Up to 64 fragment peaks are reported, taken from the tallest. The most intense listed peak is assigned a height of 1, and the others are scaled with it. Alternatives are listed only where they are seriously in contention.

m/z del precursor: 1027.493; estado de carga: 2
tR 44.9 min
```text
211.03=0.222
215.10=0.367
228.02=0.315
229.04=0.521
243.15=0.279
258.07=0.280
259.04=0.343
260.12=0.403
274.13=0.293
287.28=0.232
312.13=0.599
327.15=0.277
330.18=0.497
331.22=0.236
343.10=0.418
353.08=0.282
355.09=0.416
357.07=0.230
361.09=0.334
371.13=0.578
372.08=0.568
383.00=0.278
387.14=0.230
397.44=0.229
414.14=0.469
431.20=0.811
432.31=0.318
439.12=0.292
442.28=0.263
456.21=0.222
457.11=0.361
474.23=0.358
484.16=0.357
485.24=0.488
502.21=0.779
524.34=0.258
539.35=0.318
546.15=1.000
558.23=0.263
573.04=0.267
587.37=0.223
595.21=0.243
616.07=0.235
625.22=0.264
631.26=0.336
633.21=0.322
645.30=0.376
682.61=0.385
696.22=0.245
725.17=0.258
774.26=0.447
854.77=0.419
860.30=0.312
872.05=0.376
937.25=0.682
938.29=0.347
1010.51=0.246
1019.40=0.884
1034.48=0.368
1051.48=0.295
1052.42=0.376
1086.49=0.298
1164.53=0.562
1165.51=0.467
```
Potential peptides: {"IDTATMQELNYEVDGNLK": "very high"}
Molecular formula: C87H140N22O33S
Calculated mass: 2052.9674 Da
From protein: Choline-binding protein (opuBC, Q45462)
Position in protein: 271-288
Neutral mass: 2052.971 Da
Order taken from the database: I1-D2, A4-T5, Q7-E8, N10-Y11, G15-N16, L17-K18
Explained peaks: y5+ = 546.15, y4+ = 431.20, b5+ = 502.21, b3-H2O+ = 312.13, y10+ = 1164.53, b2+ = 229.04, b3+ = 330.18, y10+ M+1 = 1165.51, y7+ = 774.26, y2+ = 260.12, y6+ = 645.30, a5+ = 474.23, b5-H2O+ = 484.16, b6+ = 633.21, y4+ M+1 = 432.31, y9+ = 1051.48, y2-NH3+ = 243.15, b4-H2O+ = 383.00, y3-NH3+ = 357.07, b2-H2O+ = 211.03

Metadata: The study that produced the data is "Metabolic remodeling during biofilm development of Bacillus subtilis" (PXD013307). The origin of the sample is Bacillus subtilis subsp. subtilis NCIB 3610 = ATCC 6051 = DSM 10. Conditions of this sample: strain: NCIB 3610; material: pellicle biofilm cells; time: 28 h. Digested with trypsin. Fragmentation: HCD. Fragment tolerance: 0.5 m/z.